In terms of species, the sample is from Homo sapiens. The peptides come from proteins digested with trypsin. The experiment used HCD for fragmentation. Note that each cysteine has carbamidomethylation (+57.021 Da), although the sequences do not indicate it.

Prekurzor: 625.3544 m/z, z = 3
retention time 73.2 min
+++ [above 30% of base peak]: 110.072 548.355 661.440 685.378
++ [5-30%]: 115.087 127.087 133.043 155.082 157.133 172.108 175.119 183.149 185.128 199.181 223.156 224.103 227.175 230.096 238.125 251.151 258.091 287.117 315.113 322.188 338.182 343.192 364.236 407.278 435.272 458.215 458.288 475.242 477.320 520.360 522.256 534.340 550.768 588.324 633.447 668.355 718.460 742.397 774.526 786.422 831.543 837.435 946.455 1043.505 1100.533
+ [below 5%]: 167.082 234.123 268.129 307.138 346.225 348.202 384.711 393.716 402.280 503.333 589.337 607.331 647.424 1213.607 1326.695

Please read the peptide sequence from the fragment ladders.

The precursor ion at m/z 625.3544 carries charge 3+, so its neutral mass is 1873.041 Da.

Stepping through the y ions from the C-terminus, beginning from water plus a proton (19.018):
y1 175.119: +156.101 = R
y2 338.182: +163.063 = Y
y3 475.242: +137.060 = H
y4 588.324: +113.082 = L/I
y5 685.378: +97.054 = P
y6 786.422: +101.044 = T
y7 946.455: +160.033 = C(+57.02)
y8 1043.505: +97.050 = P
y9 1100.533: +57.028 = G
y10 1213.607: +113.074 = L/I
y11 1326.695: +113.088 = L/I
Whole peptide (MH+) minus the last y ion: 547.35 = an unassigned stretch

The b series goes from the N-terminus, and its starting value is a proton (1.007):
b2 185.128: +184.121 = a gap, perhaps A + L/I
b4 435.272: +250.144 = a gap, perhaps H + L/I
b5 548.355: +113.083 = L/I
b6 661.440: +113.085 = L/I
b7 774.526: +113.086 = L/I
b8 831.543: +57.017 = G

So far the sequence reads (184.121 Da)(250.144 Da)LLLGPCTPLHYR, with masses in place of the unread parts. Read L as L or I.

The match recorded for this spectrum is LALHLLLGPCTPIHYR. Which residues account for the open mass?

184.121 Da is LA, whose residues add up to 184.121.
250.144 Da is LH, whose residues add up to 250.143.
Total: 1873.040 Da calculated, 1873.041 Da from the precursor.

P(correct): 99%
Fragment annotation:
* 110.072 = immonium H
* 127.087 = internal GP-CO
* 133.043 = immonium C(cam)
* 155.082 = internal GP
* 157.133 = a2
* 175.119 = y1
* 185.128 = b2
* 199.181 = internal LL-CO
* 223.156 = internal LH-CO
* 227.175 = internal LL
* 230.096 = internal PC-CO
* 238.125 = y3++
* 251.151 = internal LH
* 258.091 = internal PC
* 315.113 = internal GPC
* 322.188 = internal ALH
* 338.182 = y2
* 343.192 = y5++
* 348.202 = internal PIH
* 364.236 = internal LHL
* 384.711 = y6-H2O++
* 393.716 = y6++
* 407.278 = a4
* 435.272 = b4
* 458.215 = y3-NH3
* 475.242 = y3
* 477.320 = internal LHLL
* 520.360 = a5
* 522.256 = y8++
* 548.355 = b5
* 550.768 = y9++
* 588.324 = y4
* 633.447 = a6
* 661.440 = b6
* 668.355 = y5-NH3
* 685.378 = y5
* 774.526 = b7
* 786.422 = y6
* 831.543 = b8
* 946.455 = y7
* 1043.505 = y8
* 1100.533 = y9
* 1213.607 = y10
* 1326.695 = y11